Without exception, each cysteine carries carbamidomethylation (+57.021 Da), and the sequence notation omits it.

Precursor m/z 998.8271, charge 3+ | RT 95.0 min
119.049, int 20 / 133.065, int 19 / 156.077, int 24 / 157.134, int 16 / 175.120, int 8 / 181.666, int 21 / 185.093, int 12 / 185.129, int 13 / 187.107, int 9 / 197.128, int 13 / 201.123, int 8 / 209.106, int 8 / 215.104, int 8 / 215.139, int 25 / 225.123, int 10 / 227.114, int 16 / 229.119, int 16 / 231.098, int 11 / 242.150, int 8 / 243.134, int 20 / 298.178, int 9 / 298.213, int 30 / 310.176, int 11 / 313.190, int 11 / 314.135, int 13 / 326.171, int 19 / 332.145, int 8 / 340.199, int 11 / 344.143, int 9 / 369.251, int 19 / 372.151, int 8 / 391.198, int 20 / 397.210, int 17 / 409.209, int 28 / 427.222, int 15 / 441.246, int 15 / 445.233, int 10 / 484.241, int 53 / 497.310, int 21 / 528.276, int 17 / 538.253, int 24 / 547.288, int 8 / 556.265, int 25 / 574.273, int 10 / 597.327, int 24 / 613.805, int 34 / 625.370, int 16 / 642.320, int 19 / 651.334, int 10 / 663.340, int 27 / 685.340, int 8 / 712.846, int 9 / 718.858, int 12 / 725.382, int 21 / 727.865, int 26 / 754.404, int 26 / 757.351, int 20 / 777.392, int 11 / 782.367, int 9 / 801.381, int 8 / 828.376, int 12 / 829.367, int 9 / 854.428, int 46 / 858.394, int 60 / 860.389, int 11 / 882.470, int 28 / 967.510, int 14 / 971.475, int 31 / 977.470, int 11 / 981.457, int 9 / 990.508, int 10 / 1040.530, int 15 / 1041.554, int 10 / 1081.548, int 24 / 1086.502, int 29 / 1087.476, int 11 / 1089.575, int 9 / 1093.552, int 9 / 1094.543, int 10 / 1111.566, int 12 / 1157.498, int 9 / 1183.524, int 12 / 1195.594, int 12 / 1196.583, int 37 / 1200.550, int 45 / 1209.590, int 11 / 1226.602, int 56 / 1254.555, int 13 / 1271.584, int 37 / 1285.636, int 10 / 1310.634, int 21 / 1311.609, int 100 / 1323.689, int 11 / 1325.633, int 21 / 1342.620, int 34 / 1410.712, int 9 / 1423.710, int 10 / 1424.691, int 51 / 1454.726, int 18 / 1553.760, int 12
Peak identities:
mz,ion
156.077,y(1) +H
227.114,y(2) +A
340.199,y(3) +L
441.246,y(4) +T
528.276,y(5) +S
642.320,y(6) +N
757.351,y(7) +D
858.394,y(8) +T
971.475,y(9) +I
1086.502,y(10) +D
1200.550,y(11) +N
1271.584,y(12) +A
1342.620,y(13) +A
185.129,b(2) +AL
298.213,b(3) +L
369.251,b(4) +A
497.310,b(5) +Q
625.370,b(6) +Q
754.404,b(7) +E
882.470,b(8) +Q
1040.530,b(10) +GT
1111.566,b(11) +A
1226.602,b(12) +D
1454.726,b(14) +VE
1553.760,b(15) +V
209.106,y(2)-H2O
1183.524,y(11)-NH3
1254.555,y(12)-NH3
1424.691,y(14)-NH3
712.846,y(14)-NH3++
1093.552,b(11)-H2O
1094.543,b(11)-NH3
1209.590,b(12)-NH3
157.134,a(2)
187.107,int(DV-CO)
197.128,int(IT-H2O)
201.123,int(VE-CO)
215.104,int(DV)
215.139,int(IT)
229.119,int(VE)
242.150,int(VAA)
313.190,int(LAQ)
344.143,int(DVE)
372.151,int(AAND)
Candidate: ALLAQQEQGTADVEVVAANDITDNSTLAH (0.99)
Mods: none
Molecular formula: C125H204N36O49
Calculated monoisotopic mass: 2993.4578 Da
Intensity explained: 47%
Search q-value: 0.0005
Taxon: Mycobacterium tuberculosis
Measured neutral mass: 2993.459 Da
Cleavage: one end was not made by the enzyme

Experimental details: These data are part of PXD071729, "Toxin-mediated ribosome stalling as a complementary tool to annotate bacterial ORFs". Source organism: Mycobacterium tuberculosis H37Rv. The protease here was trypsin. Which instrument? Orbitrap Eclipse.